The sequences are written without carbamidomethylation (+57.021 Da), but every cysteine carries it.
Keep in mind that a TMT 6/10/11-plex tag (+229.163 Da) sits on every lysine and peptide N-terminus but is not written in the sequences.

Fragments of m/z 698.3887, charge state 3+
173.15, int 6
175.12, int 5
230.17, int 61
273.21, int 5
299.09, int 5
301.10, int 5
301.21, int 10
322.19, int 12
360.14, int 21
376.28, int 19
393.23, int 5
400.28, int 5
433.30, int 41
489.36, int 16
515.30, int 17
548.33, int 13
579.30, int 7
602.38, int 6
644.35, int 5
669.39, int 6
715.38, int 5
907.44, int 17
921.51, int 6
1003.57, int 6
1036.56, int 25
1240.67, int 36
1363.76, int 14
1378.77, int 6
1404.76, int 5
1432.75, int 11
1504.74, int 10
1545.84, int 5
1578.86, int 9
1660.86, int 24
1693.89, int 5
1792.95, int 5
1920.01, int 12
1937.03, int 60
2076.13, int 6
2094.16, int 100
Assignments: 376.28: y1 +K, 433.30: y2 +G, 548.33: y3 +N[Deamidated], 1578.86: y10, 1693.89: y11 +D, 1792.95: y12 +V, 301.21: b1 +A, 400.28: b2 +V, 515.30: b3 +D, 644.35: b4 +E, 1432.75: b9, 1545.84: b10 +L, 1660.86: b11 +N[Deamidated], 273.21: a1, 1404.76: a9, 230.17: whole tag
Proposed sequence: AVDEMNGKELN[Deamidated]GK
Match confidence: 99%
Modified residues: deamidation on N11
Elemental formula: C81[13C]12H156N19[15N]3O29S
Monoisotopic mass: 2092.1443 Da
Precursor mass error: -0.0 ppm
Explained intensity: 38%
Bonds covered: 8 of 12
Neutral mass: 2092.144 Da

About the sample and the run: Species of origin: Homo sapiens. Sample details: material: esophageal biopsy; multiplexed: Barrett's esophagus, paired adjacent normal and non-Barrett's control biopsies. The digesting enzyme was trypsin. Measurements were performed with Q Exactive HF-X as the instrument. These are deconvoluted peaks, so an ion of higher charge, the precursor included, can appear at its 1+ m/z.